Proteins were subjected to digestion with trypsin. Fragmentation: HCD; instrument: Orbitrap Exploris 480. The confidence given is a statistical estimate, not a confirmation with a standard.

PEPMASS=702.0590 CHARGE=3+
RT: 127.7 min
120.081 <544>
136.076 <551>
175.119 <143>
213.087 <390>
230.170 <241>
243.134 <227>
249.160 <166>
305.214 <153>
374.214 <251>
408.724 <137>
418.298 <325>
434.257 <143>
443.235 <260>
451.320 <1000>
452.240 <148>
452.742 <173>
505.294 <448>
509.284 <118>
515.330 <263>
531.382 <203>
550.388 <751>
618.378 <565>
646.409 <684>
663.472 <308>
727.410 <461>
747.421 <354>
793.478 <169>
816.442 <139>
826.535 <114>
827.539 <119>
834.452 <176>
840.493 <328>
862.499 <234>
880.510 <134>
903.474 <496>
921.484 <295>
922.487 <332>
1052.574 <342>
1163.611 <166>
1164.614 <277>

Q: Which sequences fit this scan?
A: [+304.2071]-ILDFSATPDLPDQVLR (confident, 99%)

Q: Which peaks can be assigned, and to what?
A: 175.12 [y1], 515.33 [y4], 727.41 [y6], 840.49 [y7], 418.30 [b1], 531.38 [b2], 646.41 [b3], 793.48 [b4], 880.51 [b5], 862.50 [b5-H2O], 120.08 [imm F], 305.21 [whole tag]
Likely co-fragmented peptide: [+304.2071]-EALESSLELYLVK[+304.2071]/3 at m/z 701.41, with 451.32 [y1], 505.29 [b2], 550.39 [y2], 618.38 [b3], 663.47 [y3], 747.42 [b4], 826.54 [y4], 834.45 [b5], 921.48 [b6], 1163.61 [b8]